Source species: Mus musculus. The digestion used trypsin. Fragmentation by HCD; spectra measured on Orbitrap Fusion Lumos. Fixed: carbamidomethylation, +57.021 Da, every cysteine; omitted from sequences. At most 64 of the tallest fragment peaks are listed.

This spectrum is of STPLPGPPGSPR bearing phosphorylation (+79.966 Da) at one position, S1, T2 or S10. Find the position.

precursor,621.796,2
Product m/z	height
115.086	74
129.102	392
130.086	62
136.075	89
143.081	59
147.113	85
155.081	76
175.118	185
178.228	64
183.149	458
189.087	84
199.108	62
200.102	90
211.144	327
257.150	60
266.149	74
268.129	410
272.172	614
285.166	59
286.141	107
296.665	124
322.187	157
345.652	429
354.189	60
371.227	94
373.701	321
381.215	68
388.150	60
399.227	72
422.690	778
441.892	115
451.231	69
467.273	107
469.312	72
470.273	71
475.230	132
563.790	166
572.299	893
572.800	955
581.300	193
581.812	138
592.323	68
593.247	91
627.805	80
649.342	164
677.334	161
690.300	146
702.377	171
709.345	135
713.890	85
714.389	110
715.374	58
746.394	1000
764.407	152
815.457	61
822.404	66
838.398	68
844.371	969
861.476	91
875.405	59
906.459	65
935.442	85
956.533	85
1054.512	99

Site = S10; peptide = STPLPGPPGS(ph)PR. Modification at S10 explains y6^2 at 345.652, y8^2 at 422.690 and y8 at 844.371; modification at T2 does not. Judged by y6^2 at 345.652, y8^2 at 422.690 and y8 at 844.371, the fit is to S10 and not to S1.

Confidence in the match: very strong
Peak labels:
internal-PG	155.081
y1	175.118
internal-PL-CO	183.149
b2	189.087
internal-TP	199.108
internal-PL	211.144
b3-H2O	268.129
y2	272.172
b3	286.141
y6-H3PO4^2	296.665
y6^2	345.652
a4	371.227
y8-H3PO4^2	373.701
b4-H2O	381.215
b4	399.227
y8^2	422.690
parent-H3PO4^2	572.800
y6-H3PO4	592.323
y5	593.247
y7-H3PO4	649.342
y6	690.300
y8-H3PO4	746.394
y8	844.371
y10-H3PO4	956.533
y10	1054.512